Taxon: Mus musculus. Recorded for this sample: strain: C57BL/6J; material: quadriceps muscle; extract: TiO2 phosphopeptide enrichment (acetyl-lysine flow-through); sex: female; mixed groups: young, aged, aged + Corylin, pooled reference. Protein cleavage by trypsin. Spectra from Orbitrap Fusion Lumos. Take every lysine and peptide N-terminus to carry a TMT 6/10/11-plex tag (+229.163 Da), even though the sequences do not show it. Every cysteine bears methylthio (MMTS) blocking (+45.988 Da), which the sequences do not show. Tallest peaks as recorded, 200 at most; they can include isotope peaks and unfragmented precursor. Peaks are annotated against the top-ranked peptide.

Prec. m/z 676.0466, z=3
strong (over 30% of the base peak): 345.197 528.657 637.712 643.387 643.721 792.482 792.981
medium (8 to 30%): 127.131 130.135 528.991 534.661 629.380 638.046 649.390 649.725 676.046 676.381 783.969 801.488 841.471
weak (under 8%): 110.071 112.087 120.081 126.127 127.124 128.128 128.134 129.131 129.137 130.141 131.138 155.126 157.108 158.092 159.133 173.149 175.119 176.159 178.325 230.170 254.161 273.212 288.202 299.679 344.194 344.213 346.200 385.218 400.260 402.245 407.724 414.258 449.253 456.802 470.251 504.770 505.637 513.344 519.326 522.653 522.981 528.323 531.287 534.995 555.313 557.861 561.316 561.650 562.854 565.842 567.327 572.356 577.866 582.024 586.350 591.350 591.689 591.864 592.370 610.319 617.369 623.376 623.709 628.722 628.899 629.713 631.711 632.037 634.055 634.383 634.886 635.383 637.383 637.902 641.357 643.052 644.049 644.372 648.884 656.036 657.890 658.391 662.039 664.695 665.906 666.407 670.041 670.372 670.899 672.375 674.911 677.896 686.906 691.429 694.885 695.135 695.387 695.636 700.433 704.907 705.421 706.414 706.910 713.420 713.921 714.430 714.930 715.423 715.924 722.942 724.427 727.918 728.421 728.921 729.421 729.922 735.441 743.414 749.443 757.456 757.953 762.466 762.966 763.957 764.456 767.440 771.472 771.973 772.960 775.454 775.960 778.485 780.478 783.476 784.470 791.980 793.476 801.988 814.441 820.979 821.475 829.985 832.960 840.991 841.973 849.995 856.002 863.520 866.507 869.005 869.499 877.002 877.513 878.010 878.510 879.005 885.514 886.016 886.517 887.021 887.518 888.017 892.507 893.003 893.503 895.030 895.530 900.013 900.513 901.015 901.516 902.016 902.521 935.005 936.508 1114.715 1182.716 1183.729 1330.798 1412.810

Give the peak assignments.
175.119 y1, 288.202 y2, 402.245 y3, 531.287 y4, 644.372 y5, 757.456 y6, 1114.715 y7, 557.861 y7++, 641.357 y8++, 841.471 y11++, 561.316 y11+++, 345.197 b1, 299.679 b3++, 157.108 y1-H2O, 158.092 y1-NH3, 385.218 y3-NH3, 1183.729 y8-H3PO4, 1330.798 y9-H3PO4, 665.906 y9-H3PO4++, 792.482 y11-H3PO4++, 832.960 y11-NH3++, 814.441 b5-H3PO4, 407.724 b5-H3PO4++, 586.350 b6-H3PO4++, 763.957 b9-H3PO4++, 820.979 b10-H3PO4++, 414.258 a2, 643.387 prec-H3PO4+++, 670.041 prec-H2O+++, 670.372 prec-NH3+++, 676.046 prec+++, 254.161 internal-PR, 112.087 Imm-R-NH3, 120.081 Imm-F, 230.170 cleaved tag, 126.127 tag reporter, 127.124 tag reporter, 127.131 tag reporter, 128.128 tag reporter, 128.134 tag reporter, 129.131 tag reporter, 129.137 tag reporter, 130.135 tag reporter, 130.141 tag reporter, 131.138 tag reporter, 346.200 b1 13C, 561.650 y11+++ 13C, 643.721 prec-H3PO4+++ 13C, 666.407 y9-H3PO4++ 13C, 676.381 prec+++ 13C, 764.456 b9-H3PO4++ 13C, 792.981 y11-H3PO4++ 13C, 793.476 y11-H3PO4++ 13C2, 821.475 b10-H3PO4++ 13C, 841.973 y11++ 13C

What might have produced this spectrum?
DPRFS(+79.97)KILENLR
Confidence: 0.99